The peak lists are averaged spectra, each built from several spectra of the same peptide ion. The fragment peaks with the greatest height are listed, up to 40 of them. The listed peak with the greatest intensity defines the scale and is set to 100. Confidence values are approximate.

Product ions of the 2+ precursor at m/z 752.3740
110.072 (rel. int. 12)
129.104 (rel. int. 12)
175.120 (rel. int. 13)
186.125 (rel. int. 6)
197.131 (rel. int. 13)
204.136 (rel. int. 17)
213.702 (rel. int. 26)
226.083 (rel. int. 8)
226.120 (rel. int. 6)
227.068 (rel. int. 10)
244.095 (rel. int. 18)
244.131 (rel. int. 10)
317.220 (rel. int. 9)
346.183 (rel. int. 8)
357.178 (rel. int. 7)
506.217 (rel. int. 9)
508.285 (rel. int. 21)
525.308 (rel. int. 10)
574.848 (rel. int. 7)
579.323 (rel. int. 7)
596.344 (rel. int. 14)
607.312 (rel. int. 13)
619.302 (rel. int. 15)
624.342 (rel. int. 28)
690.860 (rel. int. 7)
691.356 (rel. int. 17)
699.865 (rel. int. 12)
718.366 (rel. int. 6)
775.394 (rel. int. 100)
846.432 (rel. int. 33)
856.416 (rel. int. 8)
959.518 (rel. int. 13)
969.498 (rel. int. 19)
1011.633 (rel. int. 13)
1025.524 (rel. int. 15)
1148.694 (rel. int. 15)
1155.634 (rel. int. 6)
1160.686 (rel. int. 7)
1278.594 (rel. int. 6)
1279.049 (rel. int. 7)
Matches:
  QDLM[Carbamidomethyl]LAGVIC[Carbamidomethyl]GNR [99%]
Elemental formula: C61H106N20O20S2; Explained intensity: 41%; Protein's organism: Escherichia coli; Order not fixed by the main ion series: Q1-D2, G11-N12
Peak annotations: 175.120 y1 | 226.083 b2-H2O | 227.068 b2-NH3 | 244.095 b2 | 346.183 y3 | 357.178 b3 | 506.217 y4 | 619.302 y5 | 718.366 y6 | 775.394 y7 | 846.432 y8 | 959.518 y9

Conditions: organism=Escherichia coli. Fragmentation used: HCD.